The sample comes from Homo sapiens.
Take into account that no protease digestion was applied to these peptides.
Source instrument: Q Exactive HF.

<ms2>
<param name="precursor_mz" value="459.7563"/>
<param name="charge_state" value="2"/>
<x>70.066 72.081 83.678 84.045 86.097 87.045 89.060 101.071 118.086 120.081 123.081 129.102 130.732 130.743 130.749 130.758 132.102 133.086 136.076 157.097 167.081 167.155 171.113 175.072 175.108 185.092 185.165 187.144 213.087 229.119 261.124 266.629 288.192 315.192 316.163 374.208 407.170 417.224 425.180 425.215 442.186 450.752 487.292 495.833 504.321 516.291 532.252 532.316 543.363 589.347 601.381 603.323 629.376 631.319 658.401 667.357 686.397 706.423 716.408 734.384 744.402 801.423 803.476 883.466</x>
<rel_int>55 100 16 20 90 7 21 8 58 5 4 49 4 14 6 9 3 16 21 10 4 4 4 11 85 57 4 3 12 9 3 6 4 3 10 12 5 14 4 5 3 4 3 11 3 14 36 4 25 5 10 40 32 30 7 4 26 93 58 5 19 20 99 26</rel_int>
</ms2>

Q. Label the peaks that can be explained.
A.
ion	m/z
immonium V	72.08
y7	803.48
y6	706.42
immonium L/I	86.10
y2	175.11
y1	118.09
a6	716.41
a2	185.09
immonium P	70.07
a5	603.32
b4	532.25
internal-PYRVL	629.38
b5	631.32
internal-PYRVLG	686.40
y5	543.36
immonium Y	136.08
b7	801.42
b6	744.40
internal-PYRV	516.29
internal-PYR	417.22
b2	213.09
y2-H2O	157.10
b5++	316.16
b4++	266.63
prec-H2O++	450.75
internal-LG	171.11
y3	288.19
internal-PY	261.12

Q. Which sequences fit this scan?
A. DPYRVLGV
Chance of being right: 0.99
Could also be: n/a

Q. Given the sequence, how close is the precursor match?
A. m/z calculated: 459.7558. Resulting error: +1.1 ppm.

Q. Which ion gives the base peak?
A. m/z 72.081 is due to immonium V, that is, the immonium ion of valine.

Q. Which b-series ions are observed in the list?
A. b2, b4, b5, b6 and b7.

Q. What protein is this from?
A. DnaJ homolog subfamily C member 16 (DNAJC16, Q9Y2G8), residues 29 to 36.